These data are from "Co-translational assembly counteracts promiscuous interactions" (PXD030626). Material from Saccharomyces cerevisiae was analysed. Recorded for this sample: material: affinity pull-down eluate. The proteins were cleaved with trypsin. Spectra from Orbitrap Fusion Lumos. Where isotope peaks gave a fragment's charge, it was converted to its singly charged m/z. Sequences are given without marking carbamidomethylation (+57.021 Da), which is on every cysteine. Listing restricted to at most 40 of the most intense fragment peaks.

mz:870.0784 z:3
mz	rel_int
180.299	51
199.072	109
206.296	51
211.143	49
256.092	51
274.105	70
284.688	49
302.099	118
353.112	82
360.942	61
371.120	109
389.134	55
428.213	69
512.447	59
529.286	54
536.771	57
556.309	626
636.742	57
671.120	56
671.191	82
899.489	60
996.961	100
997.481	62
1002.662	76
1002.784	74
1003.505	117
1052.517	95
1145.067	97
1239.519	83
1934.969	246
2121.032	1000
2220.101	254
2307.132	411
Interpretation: DGESVDASDLLVVLEEETLPPSQK with a calcium ion in place of two protons (+37.947 Da) (unlocalised), 40%
Fragment assignments:
mz,ion
211.143,internal LP
274.105,a3+
302.099,b3+
371.120,b4-H2O+
389.134,b4+
556.309,y5+
899.489,y8+
1003.505,y18++
1145.067,y21-H2O++
1239.519,b12+
1934.969,y17+
2121.032,y19+
2220.101,y20+
2307.132,y21+